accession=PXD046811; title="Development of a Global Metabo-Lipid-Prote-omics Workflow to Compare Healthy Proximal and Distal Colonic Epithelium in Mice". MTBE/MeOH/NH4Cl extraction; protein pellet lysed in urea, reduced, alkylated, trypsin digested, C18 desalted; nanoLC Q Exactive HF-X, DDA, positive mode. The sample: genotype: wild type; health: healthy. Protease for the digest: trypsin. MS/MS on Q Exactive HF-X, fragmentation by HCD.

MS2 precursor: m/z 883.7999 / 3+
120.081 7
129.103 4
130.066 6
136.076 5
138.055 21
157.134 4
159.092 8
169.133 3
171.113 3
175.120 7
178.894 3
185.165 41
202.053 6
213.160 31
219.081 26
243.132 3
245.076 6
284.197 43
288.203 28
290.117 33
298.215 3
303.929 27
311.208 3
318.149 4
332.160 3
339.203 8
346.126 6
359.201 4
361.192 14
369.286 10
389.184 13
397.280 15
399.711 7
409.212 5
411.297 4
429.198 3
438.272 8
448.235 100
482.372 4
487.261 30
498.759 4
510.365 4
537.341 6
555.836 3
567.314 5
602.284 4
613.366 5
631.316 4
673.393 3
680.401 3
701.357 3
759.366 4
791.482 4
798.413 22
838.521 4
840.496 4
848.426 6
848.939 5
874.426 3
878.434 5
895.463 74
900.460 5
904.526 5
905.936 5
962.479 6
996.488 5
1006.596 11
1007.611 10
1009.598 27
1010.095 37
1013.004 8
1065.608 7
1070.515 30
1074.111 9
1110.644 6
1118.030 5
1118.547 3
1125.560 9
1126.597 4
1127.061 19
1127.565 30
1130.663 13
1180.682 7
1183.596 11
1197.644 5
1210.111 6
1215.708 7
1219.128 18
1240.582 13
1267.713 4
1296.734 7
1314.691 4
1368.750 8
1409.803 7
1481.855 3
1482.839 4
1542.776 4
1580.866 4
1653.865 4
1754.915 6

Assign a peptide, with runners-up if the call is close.
LVALLDTLDRWIDETPPVDQPSR (99%)

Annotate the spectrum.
{"159.092": "imm. W", "171.113": "internal-VA", "175.120": "y1", "185.165": "a2", "213.160": "b2", "245.076": "internal-DE", "284.197": "b3", "346.126": "internal-DET", "359.201": "y3", "369.286": "a4", "397.280": "b4", "399.711": "y7(2+)", "448.235": "y8(2+)", "482.372": "a5", "487.261": "y4", "498.759": "y9(2+)", "510.365": "b5", "555.836": "b10(2+)", "602.284": "y5", "701.357": "y6", "798.413": "y7", "848.426": "y14(2+)", "878.434": "y8-17", "895.463": "y8", "905.936": "y15(2+)", "962.479": "y16(2+)", "1013.004": "y17(2+)", "1070.515": "y18(2+)", "1110.644": "b10", "1118.547": "y19-17(2+)", "1125.560": "y10", "1127.061": "y19(2+)", "1127.565": "y19(2+) isotope", "1183.596": "y20(2+)", "1210.111": "y21-18(2+)", "1219.128": "y21(2+)", "1240.582": "y11", "1296.734": "b11", "1409.803": "b12", "1653.865": "b14", "1754.915": "b15"}

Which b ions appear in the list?
b2, b3, b4, b5, b10, b11, b12, b14 and b15.

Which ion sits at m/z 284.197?
m/z 284.197 = b3; the first 3 residues (LVA), charge 1+.

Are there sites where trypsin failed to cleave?
The number of missed sites is 1: after R10.